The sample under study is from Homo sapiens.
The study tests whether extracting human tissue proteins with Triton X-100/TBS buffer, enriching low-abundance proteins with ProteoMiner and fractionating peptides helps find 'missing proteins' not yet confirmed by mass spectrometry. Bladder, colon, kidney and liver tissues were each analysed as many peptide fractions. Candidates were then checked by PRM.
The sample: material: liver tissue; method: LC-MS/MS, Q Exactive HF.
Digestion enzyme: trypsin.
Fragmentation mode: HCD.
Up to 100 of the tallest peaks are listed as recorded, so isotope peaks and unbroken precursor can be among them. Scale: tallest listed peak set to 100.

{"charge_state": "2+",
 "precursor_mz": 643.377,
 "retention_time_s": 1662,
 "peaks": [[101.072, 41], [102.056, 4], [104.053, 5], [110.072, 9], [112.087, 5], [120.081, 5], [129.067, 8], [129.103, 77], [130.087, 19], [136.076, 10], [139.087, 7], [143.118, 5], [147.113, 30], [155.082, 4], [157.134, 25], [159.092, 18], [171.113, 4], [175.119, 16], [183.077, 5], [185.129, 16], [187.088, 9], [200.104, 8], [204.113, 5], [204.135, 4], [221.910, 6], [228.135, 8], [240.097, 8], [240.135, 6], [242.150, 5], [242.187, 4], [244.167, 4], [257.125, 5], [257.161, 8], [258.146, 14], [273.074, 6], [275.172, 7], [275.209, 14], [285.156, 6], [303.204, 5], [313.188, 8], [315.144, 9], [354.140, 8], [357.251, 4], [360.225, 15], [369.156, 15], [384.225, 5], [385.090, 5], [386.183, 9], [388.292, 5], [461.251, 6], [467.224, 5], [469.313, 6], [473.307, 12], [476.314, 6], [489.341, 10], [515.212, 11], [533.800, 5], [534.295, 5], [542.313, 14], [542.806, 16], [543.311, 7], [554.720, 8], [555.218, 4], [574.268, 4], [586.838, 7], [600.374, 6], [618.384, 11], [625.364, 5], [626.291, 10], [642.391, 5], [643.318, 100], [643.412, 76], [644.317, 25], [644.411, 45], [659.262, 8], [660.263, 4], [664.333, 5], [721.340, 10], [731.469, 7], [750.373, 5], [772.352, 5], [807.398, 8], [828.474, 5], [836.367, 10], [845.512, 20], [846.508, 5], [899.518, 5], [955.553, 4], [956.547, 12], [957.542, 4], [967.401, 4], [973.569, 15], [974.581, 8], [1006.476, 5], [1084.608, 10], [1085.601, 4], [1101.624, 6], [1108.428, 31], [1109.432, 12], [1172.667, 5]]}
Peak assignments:
| m/z | ion |
|---|---|
| 101.072 | imm Q |
| 102.056 | imm E |
| 129.103 | y1-H2O |
| 130.087 | y1-NH3 |
| 147.113 | y1 |
| 157.134 | a2 |
| 185.129 | b2 |
| 275.209 | y2 |
| 313.188 | b3 |
| 388.292 | y3 |
| 489.341 | y4 |
| 542.313 | y9-H2O++ |
| 542.806 | y9-NH3++ |
| 543.311 | y9-NH3++ iso1 |
| 586.838 | y10++ |
| 600.374 | y5-H2O |
| 618.384 | y5 |
| 731.469 | y6 |
| 845.512 | y7 |
| 846.508 | y7 iso1 |
| 955.553 | y8-H2O |
| 956.547 | y8-NH3 |
| 957.542 | y8-NH3 iso1 |
| 973.569 | y8 |
| 974.581 | y8 iso1 |
| 1084.608 | y9-NH3 |
| 1101.624 | y9 |
| 1172.667 | y10 |
Candidates, best first: {"LAQQNLETLKK": "99%"}
Molecular formula: C56H100N16O18; Intensity explained: 35%; Bond coverage: 10 of 10; From protein: T-cell activation inhibitor, mitochondrial (TCAIM, Q8N3R3); Protein positions: 252-262